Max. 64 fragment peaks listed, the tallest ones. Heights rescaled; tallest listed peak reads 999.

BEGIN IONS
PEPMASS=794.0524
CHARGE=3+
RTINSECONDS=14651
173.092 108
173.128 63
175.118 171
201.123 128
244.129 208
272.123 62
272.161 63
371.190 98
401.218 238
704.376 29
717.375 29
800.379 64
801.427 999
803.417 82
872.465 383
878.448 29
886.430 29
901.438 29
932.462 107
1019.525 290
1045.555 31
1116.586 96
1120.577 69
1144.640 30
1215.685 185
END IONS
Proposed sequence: TAAIEASADALDMTFAPMVDIAR (0.50); TAAIEAAADALDM[+15.9949]TFAPMVDIAR (0.35)
The fragments do not clearly separate these candidates.
Identified fragments (best match): y1 175.118, y6 704.376, y7 801.427, y7²⁺ 401.218, y8 872.465, y9 1019.525, y10 1120.577, b2 173.092, b3 244.129, int(ADAL) 371.190

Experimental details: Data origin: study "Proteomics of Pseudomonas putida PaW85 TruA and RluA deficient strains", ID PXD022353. Species of origin: Pseudomonas putida KT2440. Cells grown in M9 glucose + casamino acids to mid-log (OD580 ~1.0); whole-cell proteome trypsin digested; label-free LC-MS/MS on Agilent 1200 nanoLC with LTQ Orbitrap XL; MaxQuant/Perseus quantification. Experimental condition: strain: PaW85 (KT2440 isogenic); material: whole cells; genotype: wild type; medium: M9 glucose + casamino acids; time: mid-log phase. Proteins were cut into peptides with trypsin. Measurements were performed with LTQ Orbitrap XL as the instrument.